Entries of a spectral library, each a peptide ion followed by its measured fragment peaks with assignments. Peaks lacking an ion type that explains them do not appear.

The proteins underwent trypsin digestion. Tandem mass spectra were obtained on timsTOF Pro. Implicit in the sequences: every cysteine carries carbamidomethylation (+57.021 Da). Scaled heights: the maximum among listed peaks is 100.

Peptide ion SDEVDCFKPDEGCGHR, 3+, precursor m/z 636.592
245.074 3 int(DE)
276.063 3 int(DC)
276.168 7 int(FK)
304.118 2 a_3
332.105 9 b_3
349.144 2 y_6-H2O 2+
375.133 2 int(VDC)
423.130 3 int(DCF)
528.242 5 y_9 2+
529.229 4 y_4
551.230 1 int(DCFK)
586.248 13 y_5
630.599 1 precursor-H2O 3+
673.265 1 y_11-NH3 2+
681.781 14 y_11 2+
697.289 2 y_6-H2O
715.292 25 y_6
779.824 2 y_13-H2O 2+
788.829 8 y_13 2+
789.334 11 y_13 2+ 13C
813.308 3 y_7-NH3
830.321 12 y_7
844.347 2 y_14-H2O 2+
867.341 1 b_15 2+
909.361 9 y_8-H2O
927.371 100 y_8
1055.469 11 y_9
1202.539 7 y_10
1477.587 52 y_12
1705.699 10 y_14
Confidence: almost certain, 99%

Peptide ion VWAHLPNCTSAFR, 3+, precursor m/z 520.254
306.145 5 int(SAF)
322.185 20 y_2
329.199 4 a_3
393.228 6 y_3
395.183 28 int(WAH)
466.256 7 a_4
480.255 38 y_4
494.253 4 b_4
508.264 13 int(WAHL)
579.338 16 a_5
581.302 45 y_5
607.327 20 b_5
721.834 10 y_12-NH3 2+
724.300 5 y_6-NH3
730.352 4 y_12 2+
741.331 44 y_6
855.375 8 y_7
934.422 7 y_8-H2O
935.396 12 y_8-NH3
936.393 12 y_8-NH3 13C
952.427 100 y_8
1048.502 3 y_9-NH3
1061.494 6 b_9-H2O
1065.504 6 y_9
Confidence: almost certain, 99%